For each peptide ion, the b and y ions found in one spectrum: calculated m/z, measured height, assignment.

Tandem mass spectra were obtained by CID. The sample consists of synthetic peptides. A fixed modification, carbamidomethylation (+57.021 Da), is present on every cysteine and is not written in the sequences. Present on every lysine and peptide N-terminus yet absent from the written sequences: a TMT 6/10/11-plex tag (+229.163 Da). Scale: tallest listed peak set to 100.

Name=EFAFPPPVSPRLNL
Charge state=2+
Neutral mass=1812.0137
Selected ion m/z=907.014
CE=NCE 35
	[359.213, 8] (b1)
	[506.281, 14] (b2)
	[577.318, 39] (b3)
	[612.383, 5] (y5)
	[699.415, 5] (y6)
	[724.387, 63] (b4)
	[727.903, 4] (b11++)
	[784.445, 2] (b12++)
	[821.440, 6] (b5)
	[841.467, 9] (b13++)
	[895.536, 2] (y8)
	[992.589, 14] (y9)
	[1089.641, 100] (y10)
	[1114.613, 2] (b8)
	[1201.646, 3] (b9)
	[1236.710, 14] (y11)
	[1307.747, 6] (y12)
	[1454.799, 6] (b11)
END

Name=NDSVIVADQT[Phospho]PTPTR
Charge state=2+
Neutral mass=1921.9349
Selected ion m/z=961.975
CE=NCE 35
	[344.213, 5] (b1)
	[373.219, 14] (y3)
	[459.240, 31] (b2)
	[474.267, 2] (y4)
	[533.732, 1] (y9++)
	[546.272, 12] (b3)
	[571.320, 100] (y5)
	[583.266, 11] (y10++)
	[639.808, 3] (y11++)
	[645.341, 19] (b4)
	[689.342, 2] (y12++)
	[752.334, 6] (y6)
	[758.425, 25] (b5)
	[790.372, 9] (y14++)
	[857.493, 32] (b6)
	[880.392, 16] (y7)
	[928.530, 56] (b7)
	[995.419, 6] (y8)
	[1043.557, 98] (b8)
	[1066.456, 15] (y9)
	[1165.525, 8] (y10)
	[1171.616, 12] (b9)
	[1278.609, 8] (y11)
	[1352.630, 2] (b10)
	[1377.677, 1] (y12)
	[1464.709, 14] (y13)
	[1579.736, 2] (y14)
	[1748.831, 5] (b14)
END

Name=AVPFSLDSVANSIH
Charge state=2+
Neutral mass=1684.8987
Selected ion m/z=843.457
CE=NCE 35
	[269.161, 11] (y2)
	[301.207, 32] (b1)
	[356.193, 10] (y3)
	[400.276, 100] (b2)
	[421.704, 2] (y8++)
	[470.236, 9] (y4)
	[478.246, 1] (y9++)
	[497.328, 4] (b3)
	[521.762, 2] (y10++)
	[541.273, 27] (y5)
	[640.341, 15] (y6)
	[643.822, 6] (y12++)
	[644.397, 30] (b4)
	[693.357, 9] (y13++)
	[727.373, 64] (y7)
	[731.429, 36] (b5)
	[844.513, 2] (b6)
	[955.484, 4] (y9)
	[959.540, 95] (b7)
	[1042.516, 7] (y10)
	[1046.572, 30] (b8)
	[1145.640, 69] (b9)
	[1189.585, 3] (y11)
	[1216.677, 53] (b10)
	[1286.638, 99] (y12)
	[1330.720, 28] (b11)
	[1385.706, 11] (y13)
	[1417.752, 36] (b12)
	[1530.837, 93] (b13)
END

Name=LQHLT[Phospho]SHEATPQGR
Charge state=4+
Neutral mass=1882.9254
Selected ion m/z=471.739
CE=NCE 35
	[175.119, 3] (y1)
	[229.130, 16] (y4++)
	[232.140, 4] (y2)
	[279.653, 2] (y5++)
	[304.690, 6] (b3++)
	[315.172, 3] (y6++)
	[328.162, 1] (y9+++)
	[343.254, 14] (b1)
	[360.199, 9] (y3)
	[361.232, 10] (b4++)
	[376.192, 12] (b7+++)
	[379.693, 2] (y7++)
	[388.500, 1] (y10+++)
	[419.206, 34] (b8+++)
	[426.194, 1] (y11+++)
	[442.885, 100] (b9+++)
	[451.739, 14] (b5++)
	[457.252, 51] (y4)
	[491.739, 5] (y9++)
	[495.255, 2] (b6++)
	[508.918, 3] (b11+++)
	[514.567, 17] (y13+++)
	[551.605, 3] (b12+++)
	[558.299, 27] (y5)
	[563.784, 8] (b7++)
	[570.612, 3] (b13+++)
	[582.246, 2] (y10++)
	[608.372, 4] (b3)
	[628.305, 10] (b8++)
	[629.337, 11] (y6)
	[638.788, 1] (y11++)
	[663.824, 8] (b9++)
	[707.317, 2] (y12++)
	[714.348, 4] (b10++)
	[758.379, 2] (y7)
END

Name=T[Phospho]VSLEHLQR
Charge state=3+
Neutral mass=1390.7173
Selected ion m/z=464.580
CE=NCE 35
	[175.119, 19] (y1)
	[208.634, 2] (y3++)
	[277.164, 78] (y4++)
	[303.178, 34] (y2)
	[341.685, 11] (y5++)
	[398.227, 29] (y6++)
	[411.184, 21] (b1)
	[416.262, 100] (y3)
	[441.743, 22] (y7++)
	[488.739, 34] (b6++)
	[491.277, 20] (y8++)
	[510.253, 6] (b2)
	[545.281, 14] (b7++)
	[553.320, 85] (y4)
	[597.285, 14] (b3)
	[609.310, 19] (b8++)
	[682.363, 28] (y5)
	[710.369, 11] (b4)
	[795.447, 3] (y6)
	[839.411, 28] (b5)
	[882.479, 1] (y7)
END